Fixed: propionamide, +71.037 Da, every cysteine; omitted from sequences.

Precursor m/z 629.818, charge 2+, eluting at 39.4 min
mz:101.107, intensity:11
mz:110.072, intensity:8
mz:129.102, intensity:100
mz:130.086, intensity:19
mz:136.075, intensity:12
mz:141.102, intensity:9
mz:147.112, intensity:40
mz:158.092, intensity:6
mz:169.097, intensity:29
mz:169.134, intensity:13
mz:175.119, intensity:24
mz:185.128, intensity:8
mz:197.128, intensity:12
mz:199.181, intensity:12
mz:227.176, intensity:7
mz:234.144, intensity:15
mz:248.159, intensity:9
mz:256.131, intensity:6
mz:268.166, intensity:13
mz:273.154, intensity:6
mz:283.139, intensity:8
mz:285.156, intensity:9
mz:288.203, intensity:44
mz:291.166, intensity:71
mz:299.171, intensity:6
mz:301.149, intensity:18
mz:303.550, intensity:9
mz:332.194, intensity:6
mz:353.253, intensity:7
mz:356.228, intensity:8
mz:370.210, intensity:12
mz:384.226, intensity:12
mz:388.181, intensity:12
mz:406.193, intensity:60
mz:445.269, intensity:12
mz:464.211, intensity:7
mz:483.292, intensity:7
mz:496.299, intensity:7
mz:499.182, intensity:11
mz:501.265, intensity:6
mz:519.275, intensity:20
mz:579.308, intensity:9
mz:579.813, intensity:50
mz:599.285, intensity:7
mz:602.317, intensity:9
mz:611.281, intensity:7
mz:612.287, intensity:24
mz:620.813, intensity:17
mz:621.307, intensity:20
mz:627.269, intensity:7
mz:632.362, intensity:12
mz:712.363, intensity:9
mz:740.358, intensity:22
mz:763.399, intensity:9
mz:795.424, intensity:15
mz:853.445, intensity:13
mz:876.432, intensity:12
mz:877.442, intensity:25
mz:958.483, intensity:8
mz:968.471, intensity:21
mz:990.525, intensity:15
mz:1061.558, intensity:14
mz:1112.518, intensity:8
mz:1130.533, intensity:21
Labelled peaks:
y1 +K	147.112
y2 +S	234.144
y3 +G	291.166
y4 +N(+0.98)	406.193
y5 +I	519.275
y6 +I	632.362
y7 +Y	795.424
y8 +Y	958.483
y10 +GD	1130.533
b3 +KGD	301.149
b4 +Y	464.211
b5 +Y	627.269
b6 +I	740.358
b7 +I	853.445
b8 +N(+0.98)	968.471
b10 +GS	1112.518
y1-H2O	129.102
y1-NH3	130.086
y4-H2O	388.181
y5-H2O	501.265
b2-NH3	169.097
b3-H2O	283.139
a1	101.107
a3	273.154
a5	599.285
a6	712.363
precursor-H2O++	620.813
precursor-NH3++	621.307
int(II-CO)	199.181
int(II)	227.176
int(GDYY)	499.182
immonium Y	136.075
ID: KGDYYIIN(+0.98)GSK
Reliability: very strong, 99%
Chemical formula: C57H87N13O19
Calculated mass: 1257.6241 Da
Intensity explained: 60%
From protein: Short/branched chain specific acyl-CoA dehydrogenase, mitochondrial (ACADSB, Q5EAD4)
Location: 195-205
Organism: Bos taurus
Stretches of unproven order: G2-D3

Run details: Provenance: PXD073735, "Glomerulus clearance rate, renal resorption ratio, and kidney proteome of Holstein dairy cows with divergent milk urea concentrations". The specimen is from Bos taurus. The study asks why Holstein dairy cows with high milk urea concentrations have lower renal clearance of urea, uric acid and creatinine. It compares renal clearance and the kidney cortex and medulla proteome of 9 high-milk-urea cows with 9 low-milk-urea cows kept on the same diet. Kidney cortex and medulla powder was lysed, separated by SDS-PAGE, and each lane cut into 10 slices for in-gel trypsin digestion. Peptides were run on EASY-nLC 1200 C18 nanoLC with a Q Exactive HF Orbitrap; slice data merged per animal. The sample: strain: German Holstein; material: kidney cortex and medulla; medium: total mixed ration, 15% crude protein. Protease: trypsin. Instrument | Q Exactive HF.